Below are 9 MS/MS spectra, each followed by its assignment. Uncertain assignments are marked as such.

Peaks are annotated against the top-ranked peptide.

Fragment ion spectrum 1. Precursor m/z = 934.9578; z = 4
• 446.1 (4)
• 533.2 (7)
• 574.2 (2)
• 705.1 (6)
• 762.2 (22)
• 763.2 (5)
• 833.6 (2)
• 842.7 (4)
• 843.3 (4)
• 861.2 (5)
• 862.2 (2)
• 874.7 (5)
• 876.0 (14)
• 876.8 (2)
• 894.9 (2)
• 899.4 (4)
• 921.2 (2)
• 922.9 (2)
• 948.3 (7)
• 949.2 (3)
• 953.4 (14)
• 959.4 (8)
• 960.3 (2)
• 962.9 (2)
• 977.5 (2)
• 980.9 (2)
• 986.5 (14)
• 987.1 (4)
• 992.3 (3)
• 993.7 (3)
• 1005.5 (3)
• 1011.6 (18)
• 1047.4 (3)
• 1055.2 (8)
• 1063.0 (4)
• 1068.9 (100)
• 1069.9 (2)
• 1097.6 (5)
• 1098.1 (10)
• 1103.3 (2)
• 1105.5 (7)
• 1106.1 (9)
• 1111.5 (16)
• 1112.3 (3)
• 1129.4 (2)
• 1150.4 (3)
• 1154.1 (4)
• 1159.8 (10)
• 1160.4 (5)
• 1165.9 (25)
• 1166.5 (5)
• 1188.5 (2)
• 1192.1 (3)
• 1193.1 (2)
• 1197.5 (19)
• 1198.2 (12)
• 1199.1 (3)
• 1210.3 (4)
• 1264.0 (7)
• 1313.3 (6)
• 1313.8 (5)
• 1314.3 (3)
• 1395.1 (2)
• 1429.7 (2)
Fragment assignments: 446.1 y3, 574.2 y4, 705.1 y5, 762.2 y6, 861.2 y7, 948.3 y8, 1111.5 y9, 1210.3 y10, 1068.9 y29^3, 1165.9 y31^3, 533.2 b5, 992.3 b9, 1264.0 b24^2, 1395.1 b26^2, 1011.6 b29^3, 1055.2 b30^3, 1098.1 b31^3, 1197.5 b33^3, 953.4 b27-H2O^3, 986.5 b28-H2O^3, 1159.8 b32^3 or y31-H2O^3, 763.2 y6 iso1, 862.2 y7 iso1, 949.2 y8 iso1, 1112.3 y9 iso1
Top hit: AAVYQPQPHPQPPPYGHCVTDSGVVYSVGMQWLK [90%]

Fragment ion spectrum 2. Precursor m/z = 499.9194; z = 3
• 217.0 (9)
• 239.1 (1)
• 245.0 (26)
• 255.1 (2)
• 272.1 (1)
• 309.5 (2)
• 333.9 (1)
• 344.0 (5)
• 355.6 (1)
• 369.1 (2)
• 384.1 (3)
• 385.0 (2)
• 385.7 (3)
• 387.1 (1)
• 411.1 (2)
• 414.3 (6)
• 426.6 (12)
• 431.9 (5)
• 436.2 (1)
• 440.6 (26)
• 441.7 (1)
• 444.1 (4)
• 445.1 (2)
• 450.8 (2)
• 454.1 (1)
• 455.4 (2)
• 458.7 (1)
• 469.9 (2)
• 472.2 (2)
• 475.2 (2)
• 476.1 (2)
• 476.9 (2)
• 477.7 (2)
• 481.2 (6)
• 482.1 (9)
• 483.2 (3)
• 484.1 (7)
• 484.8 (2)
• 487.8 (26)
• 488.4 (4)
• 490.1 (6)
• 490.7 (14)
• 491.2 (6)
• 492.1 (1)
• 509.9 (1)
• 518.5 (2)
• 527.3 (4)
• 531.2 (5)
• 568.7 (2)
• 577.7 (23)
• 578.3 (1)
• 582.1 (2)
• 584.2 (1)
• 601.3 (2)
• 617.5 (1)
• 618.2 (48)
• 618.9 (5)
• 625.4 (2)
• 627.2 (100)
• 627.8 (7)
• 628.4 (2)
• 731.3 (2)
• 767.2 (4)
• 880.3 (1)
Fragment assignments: 618.2 y6, 217.0 b4^2, 490.1 b5, 440.6 b9^2, 491.2 b10^2, 627.2 b13^2, 482.1 b10-H2O^2
Top hit: FLGDGM[Oxidation]GVSTVTAAR [30%]

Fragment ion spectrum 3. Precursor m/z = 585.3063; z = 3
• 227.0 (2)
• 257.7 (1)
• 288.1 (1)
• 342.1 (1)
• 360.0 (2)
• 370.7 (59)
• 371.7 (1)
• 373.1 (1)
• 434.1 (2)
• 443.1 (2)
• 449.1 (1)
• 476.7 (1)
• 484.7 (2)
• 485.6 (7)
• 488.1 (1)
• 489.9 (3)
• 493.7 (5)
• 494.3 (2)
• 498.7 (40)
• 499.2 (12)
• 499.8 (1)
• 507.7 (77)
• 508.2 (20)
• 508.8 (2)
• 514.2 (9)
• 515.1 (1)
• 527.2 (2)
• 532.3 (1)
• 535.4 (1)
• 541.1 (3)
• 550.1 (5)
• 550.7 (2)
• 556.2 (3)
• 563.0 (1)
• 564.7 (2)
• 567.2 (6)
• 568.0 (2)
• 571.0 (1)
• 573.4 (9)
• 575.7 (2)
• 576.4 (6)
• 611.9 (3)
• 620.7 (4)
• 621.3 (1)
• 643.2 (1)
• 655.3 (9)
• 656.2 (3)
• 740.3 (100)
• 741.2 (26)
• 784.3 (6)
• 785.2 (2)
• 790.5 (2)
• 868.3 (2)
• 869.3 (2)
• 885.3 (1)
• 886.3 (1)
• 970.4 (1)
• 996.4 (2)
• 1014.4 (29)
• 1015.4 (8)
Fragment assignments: 499.2 y10^2, 485.6 y14^3, 443.1 b8^2, 507.7 b9^2, 740.3 b6-NH3, 996.4 b9-NH3
Top hit: IWLQLCGAQEAVHSAK [85%]

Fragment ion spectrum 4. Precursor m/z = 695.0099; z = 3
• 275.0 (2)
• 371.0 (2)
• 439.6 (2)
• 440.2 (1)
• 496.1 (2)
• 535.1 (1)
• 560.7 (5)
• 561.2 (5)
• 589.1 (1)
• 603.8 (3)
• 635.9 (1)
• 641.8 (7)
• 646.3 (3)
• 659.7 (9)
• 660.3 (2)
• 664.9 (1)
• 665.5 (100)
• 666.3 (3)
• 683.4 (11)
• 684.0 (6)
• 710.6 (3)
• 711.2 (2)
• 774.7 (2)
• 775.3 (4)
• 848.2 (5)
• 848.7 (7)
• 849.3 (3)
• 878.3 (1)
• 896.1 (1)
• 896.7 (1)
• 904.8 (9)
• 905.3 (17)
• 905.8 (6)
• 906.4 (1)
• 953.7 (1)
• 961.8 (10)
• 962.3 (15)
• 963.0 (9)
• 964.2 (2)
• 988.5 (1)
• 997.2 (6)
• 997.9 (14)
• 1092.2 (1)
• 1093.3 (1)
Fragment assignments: 665.5 y5, 683.4 y12^2, 775.3 b8, 774.7 b15^2, 905.3 y16-NH3^2, 666.3 y5 iso1
Top hit: LSGQNAM[Oxidation]GSQDSLLEITFR [85%]

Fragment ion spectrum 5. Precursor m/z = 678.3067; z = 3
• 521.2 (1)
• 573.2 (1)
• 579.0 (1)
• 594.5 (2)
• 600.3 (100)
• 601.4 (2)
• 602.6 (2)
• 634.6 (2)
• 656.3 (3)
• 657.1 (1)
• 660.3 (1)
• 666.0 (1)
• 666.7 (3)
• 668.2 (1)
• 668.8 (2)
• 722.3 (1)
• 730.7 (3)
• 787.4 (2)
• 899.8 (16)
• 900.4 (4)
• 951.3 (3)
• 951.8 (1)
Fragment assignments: 666.7 y11^2, 730.7 y12^2, 787.4 y13^2, 899.8 y15^2, 600.3 y15^3, 951.3 y16^2
Top hit: MCPQLQQYEM[Oxidation]HGPEGLR [90%]

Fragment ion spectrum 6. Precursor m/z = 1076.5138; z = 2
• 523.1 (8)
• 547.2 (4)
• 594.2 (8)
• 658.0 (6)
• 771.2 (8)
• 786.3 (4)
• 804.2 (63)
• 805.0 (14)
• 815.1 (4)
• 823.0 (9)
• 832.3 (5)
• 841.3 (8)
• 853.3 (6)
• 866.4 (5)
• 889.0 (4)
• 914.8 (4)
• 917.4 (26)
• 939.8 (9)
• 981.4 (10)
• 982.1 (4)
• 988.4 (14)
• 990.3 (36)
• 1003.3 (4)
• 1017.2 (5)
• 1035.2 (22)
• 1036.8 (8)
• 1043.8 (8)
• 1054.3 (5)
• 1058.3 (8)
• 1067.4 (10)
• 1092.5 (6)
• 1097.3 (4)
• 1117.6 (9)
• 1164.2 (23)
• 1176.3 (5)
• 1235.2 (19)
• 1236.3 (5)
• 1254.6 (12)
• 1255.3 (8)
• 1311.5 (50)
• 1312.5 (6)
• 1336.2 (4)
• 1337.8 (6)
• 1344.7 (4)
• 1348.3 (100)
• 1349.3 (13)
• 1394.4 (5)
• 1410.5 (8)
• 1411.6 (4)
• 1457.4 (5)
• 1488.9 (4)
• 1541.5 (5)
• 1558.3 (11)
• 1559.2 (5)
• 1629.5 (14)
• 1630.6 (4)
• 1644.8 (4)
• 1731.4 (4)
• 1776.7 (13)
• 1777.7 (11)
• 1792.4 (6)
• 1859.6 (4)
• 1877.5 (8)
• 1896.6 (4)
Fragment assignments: 523.1 y4, 594.2 y5, 804.2 y7, 917.4 y8, 988.4 y9, 1117.6 y10, 1254.6 y11, 1311.5 y12, 1410.5 y13, 771.2 y14^2, 1644.8 y15, 866.4 y16^2, 939.8 y17^2, 990.3 y18^2, 841.3 b8, 1035.2 b10, 1164.2 b11, 1235.2 b12, 1348.3 b13, 1558.3 b15, 1629.5 b16, 1776.7 b17, 1877.5 b18, 786.3 y7-H2O, 981.4 y18-H2O^2, 1017.2 b10-H2O, 1859.6 b18-H2O, 823.0 b8-H2O or y15^2, 1067.4 p-H2O^2, 805.0 y7 iso1, 1236.3 b12 iso1, 1312.5 y12 iso1, 1349.3 b13 iso1, 1411.6 y13 iso1, 1559.2 b15 iso1, 1630.6 b16 iso1, 1777.7 b17 iso1
Top hit: GDTFSCMVGHEALPLAFTQK [99%]

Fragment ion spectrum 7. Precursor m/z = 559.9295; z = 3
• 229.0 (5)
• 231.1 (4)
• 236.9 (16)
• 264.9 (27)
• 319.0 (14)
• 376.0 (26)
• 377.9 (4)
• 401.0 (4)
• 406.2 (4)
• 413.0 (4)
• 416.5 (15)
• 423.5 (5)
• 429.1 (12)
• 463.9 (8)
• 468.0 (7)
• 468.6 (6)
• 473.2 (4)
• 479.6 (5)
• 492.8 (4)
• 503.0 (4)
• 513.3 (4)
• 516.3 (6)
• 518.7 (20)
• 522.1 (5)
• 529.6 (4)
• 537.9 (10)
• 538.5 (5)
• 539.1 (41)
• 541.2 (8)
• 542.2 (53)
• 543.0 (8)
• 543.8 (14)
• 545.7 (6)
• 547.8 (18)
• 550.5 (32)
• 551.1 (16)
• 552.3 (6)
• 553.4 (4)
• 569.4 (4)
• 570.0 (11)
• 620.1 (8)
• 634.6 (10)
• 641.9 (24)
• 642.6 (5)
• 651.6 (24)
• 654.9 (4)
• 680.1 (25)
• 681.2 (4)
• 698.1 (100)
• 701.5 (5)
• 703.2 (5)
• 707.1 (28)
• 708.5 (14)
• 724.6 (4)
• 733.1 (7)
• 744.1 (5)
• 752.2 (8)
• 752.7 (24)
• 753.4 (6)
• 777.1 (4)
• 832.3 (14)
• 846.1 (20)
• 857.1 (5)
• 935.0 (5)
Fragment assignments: 319.0 y3, 376.0 y4, 539.1 y5, 846.1 y8, 423.5 y8^2, 473.2 y9^2, 529.6 y10^2, 707.1 y14^2, 264.9 b2, 377.9 b3, 620.1 b6, 832.3 b8, 416.5 b8^2, 468.0 b9^2, 518.7 b10^2, 570.0 b11^2, 651.6 b12^2, 680.1 b13^2, 752.2 b15^2, 698.1 y14-H2O^2, 236.9 a2
Top hit: TYLGNALVCTCYGGSR [99%]

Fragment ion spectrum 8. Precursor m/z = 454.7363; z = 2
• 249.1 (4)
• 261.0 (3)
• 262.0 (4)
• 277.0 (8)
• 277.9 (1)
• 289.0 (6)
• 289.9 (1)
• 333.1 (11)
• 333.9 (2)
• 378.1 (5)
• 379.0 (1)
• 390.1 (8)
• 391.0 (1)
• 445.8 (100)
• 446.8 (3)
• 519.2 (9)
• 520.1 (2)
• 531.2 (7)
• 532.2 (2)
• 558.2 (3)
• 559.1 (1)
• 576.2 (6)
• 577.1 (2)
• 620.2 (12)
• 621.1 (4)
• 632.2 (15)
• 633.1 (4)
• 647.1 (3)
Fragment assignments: 289.0 y2, 261.0 b2, 620.2 b5, 531.2 y4-H2O, 445.8 p-H2O^2, 621.1 b5 iso1
Top hit: YPVIM[Oxidation]NR [30%]; or YPVLM[Oxidation]NR [30%]

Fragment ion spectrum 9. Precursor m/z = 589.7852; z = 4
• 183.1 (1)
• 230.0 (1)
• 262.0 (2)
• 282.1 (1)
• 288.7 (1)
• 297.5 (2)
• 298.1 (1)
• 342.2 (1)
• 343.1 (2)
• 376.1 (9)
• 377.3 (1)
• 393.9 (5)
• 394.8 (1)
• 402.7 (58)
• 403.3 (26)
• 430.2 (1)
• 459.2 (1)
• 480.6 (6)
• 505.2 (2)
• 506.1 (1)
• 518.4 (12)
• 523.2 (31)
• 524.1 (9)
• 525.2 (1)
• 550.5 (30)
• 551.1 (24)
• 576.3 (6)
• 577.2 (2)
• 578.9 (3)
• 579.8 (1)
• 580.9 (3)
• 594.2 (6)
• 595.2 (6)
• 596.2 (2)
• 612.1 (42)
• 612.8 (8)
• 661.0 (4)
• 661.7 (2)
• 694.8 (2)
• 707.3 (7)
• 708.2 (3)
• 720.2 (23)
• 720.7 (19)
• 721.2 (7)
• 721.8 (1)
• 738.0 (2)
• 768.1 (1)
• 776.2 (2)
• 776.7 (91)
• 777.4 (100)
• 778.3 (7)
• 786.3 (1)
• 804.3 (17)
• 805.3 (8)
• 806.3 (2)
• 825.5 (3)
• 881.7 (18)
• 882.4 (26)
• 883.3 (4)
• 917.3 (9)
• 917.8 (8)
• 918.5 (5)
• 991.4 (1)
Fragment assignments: none
Top hit: unassigned

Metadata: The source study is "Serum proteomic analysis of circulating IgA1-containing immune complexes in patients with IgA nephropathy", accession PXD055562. Species of origin: Homo sapiens. Digested with trypsin. Mass spectrometer used: LTQ Orbitrap Velos. Low-resolution MS/MS; allow 0.5 m/z on fragment masses.